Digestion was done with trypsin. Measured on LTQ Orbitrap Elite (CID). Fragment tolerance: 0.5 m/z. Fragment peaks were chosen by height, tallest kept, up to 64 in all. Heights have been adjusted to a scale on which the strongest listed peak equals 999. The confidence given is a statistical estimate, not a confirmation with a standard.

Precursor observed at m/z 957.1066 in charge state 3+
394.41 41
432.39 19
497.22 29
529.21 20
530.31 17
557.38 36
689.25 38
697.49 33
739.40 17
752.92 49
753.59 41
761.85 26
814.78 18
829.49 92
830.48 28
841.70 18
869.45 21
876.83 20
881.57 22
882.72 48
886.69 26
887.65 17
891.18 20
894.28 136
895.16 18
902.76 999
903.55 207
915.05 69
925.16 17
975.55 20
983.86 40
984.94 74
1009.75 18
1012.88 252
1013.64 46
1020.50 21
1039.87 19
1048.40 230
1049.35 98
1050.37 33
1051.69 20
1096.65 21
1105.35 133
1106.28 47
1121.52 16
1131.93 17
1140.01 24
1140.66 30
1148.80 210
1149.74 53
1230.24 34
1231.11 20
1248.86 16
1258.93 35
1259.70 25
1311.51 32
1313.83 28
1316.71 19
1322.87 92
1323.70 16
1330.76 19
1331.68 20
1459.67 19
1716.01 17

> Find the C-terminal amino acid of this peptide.
Arginine, symbol R.

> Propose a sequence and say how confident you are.
1) QPGAGYSNAGYPGQQQQQQQQQQHGR - confident, 99%

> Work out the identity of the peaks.
497.22 = y4 | 753.59 = y6 | 881.57 = y7 | 697.49 = y11++ | 902.76 = y15++ | 1012.88 = y17++ | 1048.40 = y18++ | 1105.35 = y19++ | 1148.80 = y20++ | 1230.24 = y21++ | 1258.93 = y22++ | 1322.87 = y24++ | 894.28 = y15-NH3++ | 1313.83 = y24-H2O++ | 394.41 = b5-NH3 | 557.38 = b6-NH3 | 829.49 = b9-NH3 | 1331.68 = b14-NH3 | 830.48 = b9-NH3 13C

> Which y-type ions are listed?
y4, y6, y7, y11, y15, y17, y18, y19, y20, y21, y22 and y24.

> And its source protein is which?
Uncharacterized protein CG7065 (CG7065, Q7YZA2), residues 1105 to 1130.

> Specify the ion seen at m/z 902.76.
The peak at m/z 902.76 is y15++: the last 15 residues (PGQQQQQQQQQQHGR), charge 2+.